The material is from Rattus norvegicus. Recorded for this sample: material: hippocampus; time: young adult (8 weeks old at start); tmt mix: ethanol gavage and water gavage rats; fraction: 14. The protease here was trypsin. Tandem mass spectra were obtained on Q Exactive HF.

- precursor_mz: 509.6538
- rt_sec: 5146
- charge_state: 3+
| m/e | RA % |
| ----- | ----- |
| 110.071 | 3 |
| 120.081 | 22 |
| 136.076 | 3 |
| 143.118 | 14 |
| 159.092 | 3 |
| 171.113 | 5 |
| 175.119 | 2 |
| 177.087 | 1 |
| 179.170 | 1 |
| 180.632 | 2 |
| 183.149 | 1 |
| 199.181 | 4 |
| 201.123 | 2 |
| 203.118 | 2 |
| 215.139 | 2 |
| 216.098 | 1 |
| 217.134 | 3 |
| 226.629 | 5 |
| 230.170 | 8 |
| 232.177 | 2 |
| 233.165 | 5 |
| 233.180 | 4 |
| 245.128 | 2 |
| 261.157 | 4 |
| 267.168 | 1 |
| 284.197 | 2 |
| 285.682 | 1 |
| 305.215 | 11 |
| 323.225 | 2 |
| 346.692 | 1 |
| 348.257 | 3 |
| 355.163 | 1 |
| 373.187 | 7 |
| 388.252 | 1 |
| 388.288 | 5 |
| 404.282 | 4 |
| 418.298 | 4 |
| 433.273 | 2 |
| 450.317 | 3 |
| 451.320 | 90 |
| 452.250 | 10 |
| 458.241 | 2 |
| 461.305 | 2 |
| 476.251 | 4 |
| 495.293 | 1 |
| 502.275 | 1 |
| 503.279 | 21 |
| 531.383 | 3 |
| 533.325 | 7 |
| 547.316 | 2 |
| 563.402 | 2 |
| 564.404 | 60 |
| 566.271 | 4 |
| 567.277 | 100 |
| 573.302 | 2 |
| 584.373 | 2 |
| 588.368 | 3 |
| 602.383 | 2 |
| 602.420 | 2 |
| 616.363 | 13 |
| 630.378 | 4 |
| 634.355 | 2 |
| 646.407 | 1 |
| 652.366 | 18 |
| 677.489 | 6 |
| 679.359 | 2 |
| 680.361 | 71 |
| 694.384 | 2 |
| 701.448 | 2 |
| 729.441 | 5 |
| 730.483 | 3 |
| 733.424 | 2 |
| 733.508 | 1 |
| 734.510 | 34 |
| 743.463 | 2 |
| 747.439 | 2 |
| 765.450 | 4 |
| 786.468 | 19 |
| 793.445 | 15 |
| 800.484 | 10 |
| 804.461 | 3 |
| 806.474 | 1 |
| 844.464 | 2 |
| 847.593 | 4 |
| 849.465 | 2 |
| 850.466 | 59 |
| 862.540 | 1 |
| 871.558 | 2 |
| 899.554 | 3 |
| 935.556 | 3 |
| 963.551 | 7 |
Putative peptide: [TMTpro]-M[Oxidation]DLIGLLK[TMTpro] (almost certain, 99%)
Modifications: a TMTpro tag on the N-terminus, oxidation on M1 and a TMTpro tag on K8
Monoisotopic mass: 1525.9399 Da
Precursor mass error: -0.2 ppm
Cleavages seen: 7 of 7
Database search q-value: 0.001
From protein: 1-acyl-sn-glycerol-3-phosphate acyltransferase delta (Agpat4, Q924S1)
Residues: 1-8
Peak assignments:
- b(2)+, 567.277
- y(1)+, 451.320
- b(3)+, 680.361
- y(2)+, 564.404
- b(5)+, 850.466
- y(4)+, 734.510
- b(2)-CH4SO+, 503.279
- b(5)-CH4SO+, 786.468
- a(3)+, 652.366
- b(4)+, 793.445
- IG-CO internal, 143.118
- b(3)-CH4SO+, 616.363
- tag ion, 305.215
- b(1)+, 452.250
- b(6)+, 963.551
- y(3)+, 677.489
- IG internal, 171.113
- y(5)+, 847.593
- a(4)+, 765.450
- b(6)-CH4SO+, 899.554
- a(6)+, 935.556
- LIG internal, 284.197